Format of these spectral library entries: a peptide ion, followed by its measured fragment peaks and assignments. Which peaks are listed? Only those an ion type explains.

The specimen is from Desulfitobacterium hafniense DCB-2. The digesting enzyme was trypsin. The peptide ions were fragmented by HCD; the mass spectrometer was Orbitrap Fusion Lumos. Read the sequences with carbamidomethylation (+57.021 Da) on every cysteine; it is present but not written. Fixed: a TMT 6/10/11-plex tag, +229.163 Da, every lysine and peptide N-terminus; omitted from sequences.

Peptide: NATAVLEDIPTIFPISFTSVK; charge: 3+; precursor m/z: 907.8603
102.0551 16 Imm-E
120.0811 38 Imm-F
171.1133 49 internal AV
181.0975 224 internal PT-H2O
183.1496 112 internal IP-CO
199.1082 91 internal PT
201.1239 27 internal IS
211.1445 61 internal IP
217.1342 25 internal FP-CO
230.1706 102 whole tag
243.1346 37 internal LE
245.0773 21 internal ED
245.1293 27 internal FP
280.1664 43 internal PIS-H2O
284.1969 24 internal AVL
294.1821 88 internal IPT-H2O
298.1772 66 internal PIS
312.1925 84 internal IPT
344.2141 40 b1
358.1619 100 internal LED
376.2771 198 y1
415.2517 87 b2
445.2466 21 internal FPIS
459.2627 16 internal PTIF
475.3455 95 y2
498.2885 18 b3-H2O
516.2997 141 b3
562.3782 148 y3
569.3273 41 b4-H2O
587.3370 334 b4
658.4119 51 a5
663.4263 149 y4
686.4056 663 b5
799.4904 165 b6
810.4944 100 y5
879.5156 44 y6-H2O
897.5272 256 y6
928.5334 109 b7
1010.6116 43 y7
1025.5494 33 b8-H2O
1043.5598 999 b8
1089.6495 32 y8-H2O
1107.6641 441 y8
1128.6515 39 a9
1156.6445 246 b9
1254.7294 93 y9
1565.9166 26 y12
Assignment confidence: 99%